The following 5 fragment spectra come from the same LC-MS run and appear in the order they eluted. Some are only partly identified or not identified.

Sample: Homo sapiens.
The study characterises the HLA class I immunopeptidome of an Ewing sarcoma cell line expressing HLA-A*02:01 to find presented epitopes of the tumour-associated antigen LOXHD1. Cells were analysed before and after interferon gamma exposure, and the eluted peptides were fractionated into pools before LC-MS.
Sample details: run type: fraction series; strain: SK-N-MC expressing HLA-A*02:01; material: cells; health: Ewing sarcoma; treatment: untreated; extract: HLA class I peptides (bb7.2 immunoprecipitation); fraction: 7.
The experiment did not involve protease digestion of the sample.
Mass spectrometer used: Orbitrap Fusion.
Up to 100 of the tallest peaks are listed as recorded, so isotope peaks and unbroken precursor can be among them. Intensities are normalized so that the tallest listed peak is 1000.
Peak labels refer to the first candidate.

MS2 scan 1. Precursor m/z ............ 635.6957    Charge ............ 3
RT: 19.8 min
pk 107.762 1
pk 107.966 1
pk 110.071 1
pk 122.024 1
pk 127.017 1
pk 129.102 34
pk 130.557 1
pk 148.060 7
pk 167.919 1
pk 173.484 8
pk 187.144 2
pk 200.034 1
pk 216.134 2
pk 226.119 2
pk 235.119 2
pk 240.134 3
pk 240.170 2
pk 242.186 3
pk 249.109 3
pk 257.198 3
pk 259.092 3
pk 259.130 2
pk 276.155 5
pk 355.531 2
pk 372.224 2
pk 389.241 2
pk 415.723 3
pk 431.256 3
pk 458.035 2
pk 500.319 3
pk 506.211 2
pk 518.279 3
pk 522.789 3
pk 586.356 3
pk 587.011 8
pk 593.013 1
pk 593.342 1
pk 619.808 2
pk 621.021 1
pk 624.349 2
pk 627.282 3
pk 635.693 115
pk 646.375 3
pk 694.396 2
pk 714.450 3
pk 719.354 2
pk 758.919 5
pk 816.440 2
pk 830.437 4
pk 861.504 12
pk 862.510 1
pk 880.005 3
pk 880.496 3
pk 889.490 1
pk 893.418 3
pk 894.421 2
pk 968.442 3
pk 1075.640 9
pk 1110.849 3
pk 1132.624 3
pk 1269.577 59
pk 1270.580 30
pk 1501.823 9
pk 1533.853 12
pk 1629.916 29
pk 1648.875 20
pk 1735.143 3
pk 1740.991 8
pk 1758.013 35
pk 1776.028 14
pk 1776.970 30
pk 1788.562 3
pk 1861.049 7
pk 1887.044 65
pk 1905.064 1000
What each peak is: 148.060 (y1 +E), 276.155 (y2 +K), 389.241 (y3 +L), 518.279 (y4 +E), 646.375 (y5 +K), 861.504 (y7 +SK), 431.256 (y7++), 1075.640 (y9 +TL), 1533.853 (y13), 1648.875 (y14 +D), 1776.970 (y15 +K), 257.198 (b2 +KK), 129.102 (b2++), 372.224 (b3 +D), 500.319 (b4 +K), 830.437 (b7 +NTD), 415.723 (b7++), 522.789 (b9++ +TL), 694.396 (b12++ +SKK), 758.919 (b13++ +E), 1629.916 (b14 +L), 1758.013 (b15 +K), 259.130 (y2-NH3), 240.170 (b2-NH3), 1740.991 (b15-NH3), 635.693 (parent+++), 1905.064 (parent), 862.510 (y7 13C)
Peptide call: KKDKNTDTLSKKELKE [probable]
Modifications: none | Explained intensity: 83% | Order not fixed by the main ion series: N5-D7, T8-L9, S10-K11

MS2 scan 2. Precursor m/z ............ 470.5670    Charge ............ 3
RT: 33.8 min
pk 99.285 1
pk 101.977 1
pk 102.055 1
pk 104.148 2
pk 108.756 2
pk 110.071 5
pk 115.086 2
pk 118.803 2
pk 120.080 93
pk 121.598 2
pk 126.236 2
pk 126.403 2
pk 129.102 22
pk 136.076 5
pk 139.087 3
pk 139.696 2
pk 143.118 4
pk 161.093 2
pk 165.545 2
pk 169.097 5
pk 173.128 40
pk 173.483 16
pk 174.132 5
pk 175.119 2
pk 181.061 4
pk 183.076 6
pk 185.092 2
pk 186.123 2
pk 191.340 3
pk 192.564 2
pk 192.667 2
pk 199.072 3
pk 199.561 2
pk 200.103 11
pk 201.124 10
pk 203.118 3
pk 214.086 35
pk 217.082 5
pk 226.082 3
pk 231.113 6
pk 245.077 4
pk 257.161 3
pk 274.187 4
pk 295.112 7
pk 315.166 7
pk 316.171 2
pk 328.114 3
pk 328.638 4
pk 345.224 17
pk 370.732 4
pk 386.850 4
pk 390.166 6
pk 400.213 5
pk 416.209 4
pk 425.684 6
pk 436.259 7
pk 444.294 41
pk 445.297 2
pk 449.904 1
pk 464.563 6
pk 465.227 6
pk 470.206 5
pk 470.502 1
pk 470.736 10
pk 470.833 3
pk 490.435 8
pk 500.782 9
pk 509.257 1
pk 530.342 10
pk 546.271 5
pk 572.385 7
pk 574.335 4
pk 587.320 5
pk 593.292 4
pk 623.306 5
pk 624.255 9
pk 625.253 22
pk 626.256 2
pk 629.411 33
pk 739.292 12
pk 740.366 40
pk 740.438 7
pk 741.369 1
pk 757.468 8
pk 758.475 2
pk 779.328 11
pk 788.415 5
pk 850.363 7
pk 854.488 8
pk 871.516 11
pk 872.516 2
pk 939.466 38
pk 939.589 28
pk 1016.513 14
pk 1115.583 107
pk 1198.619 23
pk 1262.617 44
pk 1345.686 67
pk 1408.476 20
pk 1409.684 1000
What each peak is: 274.187 (y2 +RV), 444.294 (y4 +GI), 572.385 (y5 +K), 629.411 (y6 +G), 757.468 (y7 +Q), 871.516 (y8 +N), 436.259 (y8++), 500.782 (y9++ +E), 1115.583 (y10 +D), 1262.617 (y11 +M[+15.9949]), 295.112 (b2 +FM[+15.9949]), 257.161 (y2-NH3), 740.438 (y7-NH3), 854.488 (y8-NH3), 1198.619 (y11-CH4SO), 231.113 (b2-CH4SO), 464.563 (parent-H2O+++), 1409.684 (parent), 102.055 (imm E), 120.080 (imm F), 445.297 (y4 13C), 758.475 (y7 13C), 872.516 (y8 13C)
Peptide call: FM[+15.9949]DENQGKGIRV [probable]
Modifications: oxidation on M2 | Explained intensity: 69% | Order not fixed by the main ion series: G9-I10, R11-V12

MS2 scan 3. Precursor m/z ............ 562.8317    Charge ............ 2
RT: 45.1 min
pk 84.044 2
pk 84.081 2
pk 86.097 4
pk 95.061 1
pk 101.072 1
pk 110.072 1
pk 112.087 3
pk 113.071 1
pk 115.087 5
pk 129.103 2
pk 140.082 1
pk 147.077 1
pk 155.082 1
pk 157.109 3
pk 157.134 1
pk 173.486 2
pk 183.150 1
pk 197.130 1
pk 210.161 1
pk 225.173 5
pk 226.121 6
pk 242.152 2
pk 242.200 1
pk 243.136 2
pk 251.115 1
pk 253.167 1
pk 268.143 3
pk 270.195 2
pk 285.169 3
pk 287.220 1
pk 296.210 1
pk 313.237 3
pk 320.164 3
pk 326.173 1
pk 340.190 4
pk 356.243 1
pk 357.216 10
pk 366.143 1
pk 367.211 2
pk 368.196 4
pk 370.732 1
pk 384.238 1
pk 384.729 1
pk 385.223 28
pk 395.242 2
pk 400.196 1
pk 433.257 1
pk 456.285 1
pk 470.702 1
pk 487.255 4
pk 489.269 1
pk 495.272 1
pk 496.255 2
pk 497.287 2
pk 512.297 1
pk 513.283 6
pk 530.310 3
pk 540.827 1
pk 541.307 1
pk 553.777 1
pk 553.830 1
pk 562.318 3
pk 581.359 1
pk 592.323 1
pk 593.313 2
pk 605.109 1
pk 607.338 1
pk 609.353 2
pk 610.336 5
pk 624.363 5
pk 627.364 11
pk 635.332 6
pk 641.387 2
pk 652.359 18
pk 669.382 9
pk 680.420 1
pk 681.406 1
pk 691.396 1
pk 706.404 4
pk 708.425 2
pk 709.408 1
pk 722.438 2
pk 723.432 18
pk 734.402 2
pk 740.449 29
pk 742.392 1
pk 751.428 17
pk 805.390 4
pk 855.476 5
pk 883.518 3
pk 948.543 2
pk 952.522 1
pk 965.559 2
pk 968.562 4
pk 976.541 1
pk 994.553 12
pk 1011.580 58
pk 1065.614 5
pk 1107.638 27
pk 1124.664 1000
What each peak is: 357.216 (y3 +PQI), 456.285 (y4 +V), 740.449 (y6 +QR), 370.732 (y6++), 855.476 (y7 +D), 968.562 (y8 +L), 270.195 (b2 +RL), 385.223 (b3 +D), 513.283 (b4 +Q), 669.382 (b5 +R), 384.729 (b6++ +V), 433.257 (b7++ +P), 497.287 (b8++ +Q), 242.152 (y2-H2O), 243.136 (y2-NH3), 340.190 (y3-NH3), 253.167 (b2-NH3), 367.211 (b3-H2O), 368.196 (b3-NH3), 495.272 (b4-H2O), 496.255 (b4-NH3), 652.359 (b5-NH3), 751.428 (b6-NH3), 976.541 (b8-NH3), 242.200 (a2), 641.387 (a5), 553.830 (parent-H2O++), 84.044 (imm Q-NH3), 86.097 (imm L/I), 101.072 (imm Q), 112.087 (imm R-NH3)
Peptide call: RLDQRVPQI [possible]

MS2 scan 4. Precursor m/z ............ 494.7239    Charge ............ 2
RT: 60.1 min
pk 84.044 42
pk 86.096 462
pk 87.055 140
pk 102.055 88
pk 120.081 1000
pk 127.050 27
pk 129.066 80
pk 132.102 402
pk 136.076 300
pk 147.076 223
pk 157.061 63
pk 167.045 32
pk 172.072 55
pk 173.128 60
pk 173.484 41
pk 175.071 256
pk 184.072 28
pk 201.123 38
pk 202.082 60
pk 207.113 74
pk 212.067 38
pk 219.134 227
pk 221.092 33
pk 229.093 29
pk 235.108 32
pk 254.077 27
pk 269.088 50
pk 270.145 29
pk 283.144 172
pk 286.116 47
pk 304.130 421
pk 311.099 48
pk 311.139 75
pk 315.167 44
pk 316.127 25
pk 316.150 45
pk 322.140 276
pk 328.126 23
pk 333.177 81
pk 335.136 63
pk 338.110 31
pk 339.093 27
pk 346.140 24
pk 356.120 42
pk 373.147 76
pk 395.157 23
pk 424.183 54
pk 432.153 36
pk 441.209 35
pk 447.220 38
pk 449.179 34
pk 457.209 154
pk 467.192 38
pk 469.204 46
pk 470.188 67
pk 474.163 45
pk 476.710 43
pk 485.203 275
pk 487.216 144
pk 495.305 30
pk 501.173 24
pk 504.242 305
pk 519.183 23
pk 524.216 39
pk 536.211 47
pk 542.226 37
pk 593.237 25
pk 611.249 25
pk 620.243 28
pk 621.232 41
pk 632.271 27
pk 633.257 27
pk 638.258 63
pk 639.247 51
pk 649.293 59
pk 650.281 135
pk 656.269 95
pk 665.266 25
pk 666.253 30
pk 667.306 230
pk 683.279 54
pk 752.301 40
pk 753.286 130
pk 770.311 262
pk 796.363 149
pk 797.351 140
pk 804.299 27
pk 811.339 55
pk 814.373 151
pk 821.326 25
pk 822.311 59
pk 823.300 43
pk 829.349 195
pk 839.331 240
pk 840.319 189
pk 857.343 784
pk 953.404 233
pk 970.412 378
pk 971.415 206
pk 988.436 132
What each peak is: 132.102 (y1 +L), 219.134 (y2 +S), 333.177 (y3 +N), 447.220 (y4 +N), 504.242 (y5 +G), 667.306 (y6 +Y), 814.373 (y7 +F), 175.071 (b2 +SS), 322.140 (b3 +F), 485.203 (b4 +Y), 542.226 (b5 +G), 656.269 (b6 +N), 770.311 (b7 +N), 857.343 (b8 +S), 201.123 (y2-H2O), 315.167 (y3-H2O), 316.150 (y3-NH3), 487.216 (y5-NH3), 649.293 (y6-H2O), 650.281 (y6-NH3), 796.363 (y7-H2O), 797.351 (y7-NH3), 157.061 (b2-H2O), 304.130 (b3-H2O), 467.192 (b4-H2O), 524.216 (b5-H2O), 638.258 (b6-H2O), 639.247 (b6-NH3), 752.301 (b7-H2O), 753.286 (b7-NH3), 839.331 (b8-H2O), 840.319 (b8-NH3), 147.076 (a2), 457.209 (a4), 829.349 (a8), 988.436 (parent), 172.072 (internal-GN), 184.072 (internal-NS-H2O), 202.082 (internal-NS), 207.113 (internal-SF-CO), 221.092 (internal-YG), 229.093 (internal-NN), 235.108 (internal-SF), 283.144 (internal-FY-CO), 286.116 (internal-GNN), 311.139 (internal-FY), 316.127 (internal-NNS), 335.136 (internal-YGN), 373.147 (internal-GNNS), 449.179 (internal-YGNN), 86.096 (imm L/I), 87.055 (imm N), 120.081 (imm F), 136.076 (imm Y)
Peptide call: SSFYGNNSL [confident]
Modifications: none | Explained intensity: 78% | Order not fixed by the main ion series: none

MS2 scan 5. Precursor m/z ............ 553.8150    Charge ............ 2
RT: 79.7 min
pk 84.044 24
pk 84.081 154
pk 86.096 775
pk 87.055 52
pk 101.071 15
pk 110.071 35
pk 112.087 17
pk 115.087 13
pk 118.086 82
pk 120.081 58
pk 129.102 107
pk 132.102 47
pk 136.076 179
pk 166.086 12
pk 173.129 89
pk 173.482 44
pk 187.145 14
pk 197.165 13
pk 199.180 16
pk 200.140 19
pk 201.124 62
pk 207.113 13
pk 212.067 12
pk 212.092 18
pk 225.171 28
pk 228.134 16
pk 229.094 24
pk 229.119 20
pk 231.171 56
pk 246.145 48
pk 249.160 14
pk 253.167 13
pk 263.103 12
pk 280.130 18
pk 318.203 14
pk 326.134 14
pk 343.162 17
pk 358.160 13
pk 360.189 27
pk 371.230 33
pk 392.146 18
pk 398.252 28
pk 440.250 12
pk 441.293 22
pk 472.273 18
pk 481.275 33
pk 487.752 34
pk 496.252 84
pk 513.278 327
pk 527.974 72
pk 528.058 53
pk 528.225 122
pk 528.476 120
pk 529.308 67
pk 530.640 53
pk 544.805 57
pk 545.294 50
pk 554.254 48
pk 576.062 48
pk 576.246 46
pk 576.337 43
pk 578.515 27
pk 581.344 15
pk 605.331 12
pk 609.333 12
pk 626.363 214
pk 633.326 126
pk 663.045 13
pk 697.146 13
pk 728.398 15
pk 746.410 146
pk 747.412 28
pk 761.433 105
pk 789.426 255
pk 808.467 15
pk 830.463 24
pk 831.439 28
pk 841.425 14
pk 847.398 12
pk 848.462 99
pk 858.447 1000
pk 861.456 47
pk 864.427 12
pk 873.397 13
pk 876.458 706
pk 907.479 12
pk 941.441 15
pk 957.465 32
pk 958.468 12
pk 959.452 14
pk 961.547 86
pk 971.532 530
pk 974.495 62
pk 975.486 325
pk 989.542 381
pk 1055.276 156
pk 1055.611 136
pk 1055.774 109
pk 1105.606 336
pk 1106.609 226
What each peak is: 118.086 (y1 +V), 231.171 (y2 +I), 318.203 (y3 +S), 398.252 (b3 +RLQ), 513.278 (b4 +D), 626.363 (b5 +L), 789.426 (b6 +Y), 876.458 (b7 +S), 989.542 (b8 +I), 576.337 (y5-H2O), 253.167 (b2-NH3), 496.252 (b4-NH3), 609.333 (b5-NH3), 858.447 (b7-H2O), 971.532 (b8-H2O), 761.433 (a6), 848.462 (a7), 961.547 (a8), 544.805 (parent-H2O++), 173.129 (internal-SI-CO), 201.124 (internal-SI), 229.119 (internal-DL), 84.044 (imm Q-NH3), 86.096 (imm L/I), 101.071 (imm Q), 112.087 (imm R-NH3), 136.076 (imm Y)
Peptide call: RLQDLYSIV [confident]
Modifications: none | Explained intensity: 59% | Order not fixed by the main ion series: R1-Q3
Another precursor seems to contribute: KLEDFINNI/2 at m/z 553.30, with 132.102 (y1), 246.145 (y2), 360.189 (y3), 371.230 (b3), 633.326 (b5), 746.410 (b6), 974.495 (b8)